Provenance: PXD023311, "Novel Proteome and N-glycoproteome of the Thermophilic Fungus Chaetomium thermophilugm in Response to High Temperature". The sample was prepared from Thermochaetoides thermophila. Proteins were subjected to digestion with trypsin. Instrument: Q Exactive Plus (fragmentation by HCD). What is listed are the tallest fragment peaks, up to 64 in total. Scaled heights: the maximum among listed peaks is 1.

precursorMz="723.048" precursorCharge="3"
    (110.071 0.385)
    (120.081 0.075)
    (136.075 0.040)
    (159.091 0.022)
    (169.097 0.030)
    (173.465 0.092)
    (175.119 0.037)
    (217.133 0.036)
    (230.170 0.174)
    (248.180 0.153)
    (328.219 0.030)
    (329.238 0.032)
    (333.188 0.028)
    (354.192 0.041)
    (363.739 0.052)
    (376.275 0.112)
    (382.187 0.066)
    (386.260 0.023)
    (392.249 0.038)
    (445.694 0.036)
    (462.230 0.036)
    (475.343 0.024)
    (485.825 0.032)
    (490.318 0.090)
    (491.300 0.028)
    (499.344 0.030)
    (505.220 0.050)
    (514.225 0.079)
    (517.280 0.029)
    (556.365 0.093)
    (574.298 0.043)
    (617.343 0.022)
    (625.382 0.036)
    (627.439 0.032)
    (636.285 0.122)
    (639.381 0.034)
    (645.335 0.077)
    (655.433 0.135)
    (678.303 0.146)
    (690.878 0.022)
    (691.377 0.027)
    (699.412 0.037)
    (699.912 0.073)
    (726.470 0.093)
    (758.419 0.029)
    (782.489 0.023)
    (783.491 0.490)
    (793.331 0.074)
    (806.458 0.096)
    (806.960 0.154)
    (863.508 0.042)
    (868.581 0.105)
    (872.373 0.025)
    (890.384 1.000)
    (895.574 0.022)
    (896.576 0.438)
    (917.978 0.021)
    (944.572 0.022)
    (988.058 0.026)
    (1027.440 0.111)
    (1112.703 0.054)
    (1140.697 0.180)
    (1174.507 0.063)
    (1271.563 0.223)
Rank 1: (+229.16)-VGLGVAGLPFHPDSEEASR
Confidence: very high
Mods: a TMT 6/10/11-plex tag on the N-terminus; Elemental formula: C93[13C]4H152N25[15N]O30; Cleavages seen: 16 of 18; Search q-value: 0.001; Protein: GST N-terminal domain-containing protein (CTHT_0068990, G0SH75); Residues: 158-176; Protein's organism: Chaetomium thermophilum; Precursor neutral mass: 2166.122 Da; Cleavage: one end was not made by the enzyme
Marked peaks: 175.119 is y1+; 333.188 is y3+; 462.230 is y4+; 678.303 is y6+; 793.331 is y7+; 890.384 is y8+; 445.694 is y8++; 1027.440 is y9+; 514.225 is y9++; 1174.507 is y10+; 1271.563 is y11+; 636.285 is y11++; 329.238 is b1+; 386.260 is b2+; 499.344 is b3+; 556.365 is b4+; 655.433 is b5+; 726.470 is b6+; 783.491 is b7+; 896.576 is b8+; 1140.697 is b10+; 639.381 is b11++; 917.978 is b16++; 872.373 is y8-H2O+; 505.220 is y9-H2O++; 627.439 is a5+; 868.581 is a8+; 1112.703 is a10+; 382.187 is int(PFH); 110.071 is immonium H; 120.081 is immonium F; 230.170 is tag ion